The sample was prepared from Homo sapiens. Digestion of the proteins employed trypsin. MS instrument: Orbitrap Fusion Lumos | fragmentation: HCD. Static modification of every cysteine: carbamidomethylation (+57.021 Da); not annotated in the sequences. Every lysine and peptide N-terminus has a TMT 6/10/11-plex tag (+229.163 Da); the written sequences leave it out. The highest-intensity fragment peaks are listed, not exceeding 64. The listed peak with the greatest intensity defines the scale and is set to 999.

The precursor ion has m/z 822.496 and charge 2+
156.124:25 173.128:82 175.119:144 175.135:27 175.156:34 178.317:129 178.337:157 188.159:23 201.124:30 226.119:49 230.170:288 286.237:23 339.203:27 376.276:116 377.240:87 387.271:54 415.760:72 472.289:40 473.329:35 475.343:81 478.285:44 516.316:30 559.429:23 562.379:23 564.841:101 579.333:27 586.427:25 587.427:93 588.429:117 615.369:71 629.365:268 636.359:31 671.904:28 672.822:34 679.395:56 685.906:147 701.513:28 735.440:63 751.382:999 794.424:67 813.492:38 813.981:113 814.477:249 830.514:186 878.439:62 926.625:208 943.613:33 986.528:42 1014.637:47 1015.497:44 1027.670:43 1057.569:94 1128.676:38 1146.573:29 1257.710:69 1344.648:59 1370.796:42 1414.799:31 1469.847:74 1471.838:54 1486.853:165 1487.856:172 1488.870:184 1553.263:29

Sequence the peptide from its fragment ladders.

In neutral form, the 2+ precursor at m/z 822.496 has a mass of 1642.977 Da.

y ions: C-terminus first, starting mass water plus a proton (19.018):
y1 175.119: +156.101 = R
y3 387.271: +212.152 = a gap that may be L/I + V (this step gives no order)
y4 516.316: +129.045 = E
y(n) 814.477: +298.161 = a gap, not read here
y(n) 986.528: +172.051 = a gap that may be D + G (this step gives no order)
y(n) 1057.569: +71.041 = A
From the final y ion to the whole peptide (MH+): 586.42 = K(+229.16) with the terminal +229.16

The b-ion series, read from the N-terminus, with a start of 1.007 (one proton):
b1 587.427: +586.420 = K(+229.16) with the terminal +229.16
b(n) 830.514: +243.087 = a gap that may be D + Q, or E + N, or G + W (this step gives no order)
b(n) 1014.637: +184.123 = a gap that may be A + L/I (this step gives no order)
b(n) 1128.676: +114.039 = N
b(n) 1257.710: +129.034 = E
b(n) 1370.796: +113.086 = L/I
Beyond the last b ion, up to the whole peptide (MH+, less water): 255.18 = a gap that may be R + V (this step gives no order)

Given the precursor mass, the b ion at 1370.796 and the y ion at 175.119 break bonds that are 99.08 apart: V

That gives KA[172.051][184.123]NELVR; these steps do not settle the rest. L stands for leucine or isoleucine, which have the same mass.

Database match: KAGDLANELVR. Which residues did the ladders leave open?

GD weighs 172.048, for the gap of 172.051.
LA weighs 184.121, for the gap of 184.123.
Its calculated mass is 1642.977 Da, and the precursor gives 1642.977.

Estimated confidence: 0.99
Ions assigned: 175.119 (y1); 387.271 (y3); 516.316 (y4); 814.477 (y7); 986.528 (y9); 1057.569 (y10); 587.427 (b1); 830.514 (b4); 1014.637 (b6); 1128.676 (b7); 564.841 (b7 2+); 1257.710 (b8); 629.365 (b8 2+); 1370.796 (b9); 685.906 (b9 2+); 735.440 (b10 2+); 559.429 (a1); 813.492 (precursor-H2O 2+); 813.981 (precursor-NH3 2+); 230.170 (cleaved tag)